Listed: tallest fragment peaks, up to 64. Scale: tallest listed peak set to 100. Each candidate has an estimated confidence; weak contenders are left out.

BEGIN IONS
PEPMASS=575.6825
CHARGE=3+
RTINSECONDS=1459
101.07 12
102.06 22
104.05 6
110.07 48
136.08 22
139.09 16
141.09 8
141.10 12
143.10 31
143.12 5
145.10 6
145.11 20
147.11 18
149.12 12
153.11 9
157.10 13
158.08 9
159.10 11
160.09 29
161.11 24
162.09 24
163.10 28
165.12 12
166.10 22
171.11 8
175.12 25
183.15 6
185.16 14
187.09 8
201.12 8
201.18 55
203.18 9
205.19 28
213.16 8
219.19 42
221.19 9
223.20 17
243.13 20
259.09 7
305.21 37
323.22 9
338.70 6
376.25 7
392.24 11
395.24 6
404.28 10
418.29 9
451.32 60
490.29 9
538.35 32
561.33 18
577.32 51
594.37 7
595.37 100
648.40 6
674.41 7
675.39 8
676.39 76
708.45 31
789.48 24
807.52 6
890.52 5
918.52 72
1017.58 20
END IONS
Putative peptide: [iTRAQ8plex]-SGQVLEVIGSK[iTRAQ8plex]
Match probability: 0.99
Lower-ranked matches: none close
Modifications: an iTRAQ 8-plex tag on the N-terminus and an iTRAQ 8-plex tag on K11 | Calculated mass: 1724.0294 Da | Precursor mass error: -2.1 ppm | Explained intensity: 43% | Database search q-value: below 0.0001 | Neutral mass: 1724.026 Da | Order not fixed by the main ion series: G2-Q3
Fragment annotation: 451.32 [y1], 538.35 [y2], 595.37 [y3], 708.45 [y4], 807.52 [y5], 392.24 [b1], 577.32 [b3], 676.39 [b4], 789.48 [b5], 918.52 [b6], 1017.58 [b7], 648.40 [a4], 890.52 [a6], 101.07 [imm(Q)], 102.06 [imm(E)], 305.21 [whole tag]

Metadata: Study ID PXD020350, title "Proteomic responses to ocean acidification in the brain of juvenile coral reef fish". In terms of species, the sample is from Acanthochromis polyacanthus. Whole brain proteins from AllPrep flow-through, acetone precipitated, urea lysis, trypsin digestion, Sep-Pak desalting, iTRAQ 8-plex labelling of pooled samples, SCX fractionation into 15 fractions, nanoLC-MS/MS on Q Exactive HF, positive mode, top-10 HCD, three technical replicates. Conditions of this sample: material: whole brain; time: juvenile, 5 weeks old; extract: protein, tryptic peptides, SCX fractionated; mixed channels: control and elevated CO2 (short-term, long-term, inter-generational) for sensitive and tolerant parental phenotypes. Proteins were proteolysed with trypsin. Instrument for these spectra: Q Exactive HF.